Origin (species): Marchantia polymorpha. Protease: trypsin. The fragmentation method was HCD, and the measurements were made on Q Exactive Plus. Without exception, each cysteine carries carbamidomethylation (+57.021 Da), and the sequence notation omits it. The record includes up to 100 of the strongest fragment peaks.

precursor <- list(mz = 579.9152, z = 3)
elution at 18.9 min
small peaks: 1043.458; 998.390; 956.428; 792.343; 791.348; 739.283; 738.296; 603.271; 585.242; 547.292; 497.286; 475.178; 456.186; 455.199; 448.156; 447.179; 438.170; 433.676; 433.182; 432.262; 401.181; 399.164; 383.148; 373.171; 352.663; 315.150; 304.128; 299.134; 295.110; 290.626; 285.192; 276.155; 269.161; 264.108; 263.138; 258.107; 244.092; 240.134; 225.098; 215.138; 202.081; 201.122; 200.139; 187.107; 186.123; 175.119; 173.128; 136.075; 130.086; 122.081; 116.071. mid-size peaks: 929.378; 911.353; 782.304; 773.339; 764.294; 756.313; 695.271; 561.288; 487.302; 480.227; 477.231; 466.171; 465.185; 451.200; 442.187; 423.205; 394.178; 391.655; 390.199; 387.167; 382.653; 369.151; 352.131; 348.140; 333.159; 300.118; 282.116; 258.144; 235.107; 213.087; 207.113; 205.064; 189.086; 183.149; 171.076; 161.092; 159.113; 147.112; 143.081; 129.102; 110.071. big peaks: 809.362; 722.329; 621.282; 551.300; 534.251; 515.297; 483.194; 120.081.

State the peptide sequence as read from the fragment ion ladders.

Neutral precursor mass: 1736.724 Da, from m/z 579.9152 at charge 3+.

y series read C-terminus first; origin at water plus a proton (19.018):
y1 147.112: +128.094 = K
y2 276.155: +129.043 = E
y3 390.199: +114.044 = N
y4 477.231: +87.032 = S
y5 534.251: +57.020 = G
y6 621.282: +87.031 = S
y7 722.329: +101.047 = T
y8 809.362: +87.033 = S
y9 956.428: +147.066 = F
y10 1043.458: +87.030 = S
From: last y ion; to: whole peptide (MH+); difference: 694.27 = an open gap

Beginning at a proton (1.007), read the b ions from the N-terminus:
b? 282.116: +281.109 = an open gap
b? 369.151: +87.035 = S
b? 483.194: +114.043 = N
b? 695.271: +212.077 = tentatively D + P, order unknown
b? 782.304: +87.033 = S
b? 929.378: +147.074 = F

Together the steps give <gap 281.109>SN<gap 212.077>SFSTSGSNEK, with each open stretch written as its mass.

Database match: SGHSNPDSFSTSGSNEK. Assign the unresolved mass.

Gap 281.109 -> SGH (281.112)
Gap 212.077 -> PD (212.080)
Peptide mass: 1736.724 Da (calculated).

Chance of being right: 99%
Interpreted peaks: 110.071 Imm-H, 120.081 Imm-F, 129.102 y1-H2O, 130.086 y1-NH3, 147.112 y1, 161.092 ST-CO internal, 171.076 ST-H2O internal, 189.086 ST internal, 202.081 SN internal, 207.113 SF-CO internal, 213.087 PD internal, 225.098 HS internal, 235.107 SF internal, 244.092 NE internal, 258.144 y2-H2O, 264.108 b3-H2O, 276.155 y2, 282.116 b3, 290.626 b6^2, 299.134 SNP internal, 300.118 PDS internal, 348.140 b7^2, 352.663 y7-H2O^2, 369.151 b4, 373.171 y3-NH3, 382.653 b8-H2O^2, 390.199 y3, 391.655 b8^2, 455.199 a5, 456.186 b9-H2O^2, 465.185 b9^2, 466.171 b5-NH3, 477.231 y4, 483.194 b5, 534.251 y5, 603.271 y6-H2O, 621.282 y6, 695.271 b7, 722.329 y7, 764.294 b8-H2O, 782.304 b8, 791.348 y8-H2O, 792.343 y8-NH3, 809.362 y8, 911.353 b9-H2O, 929.378 b9, 956.428 y9, 998.390 b10-H2O, 1043.458 y10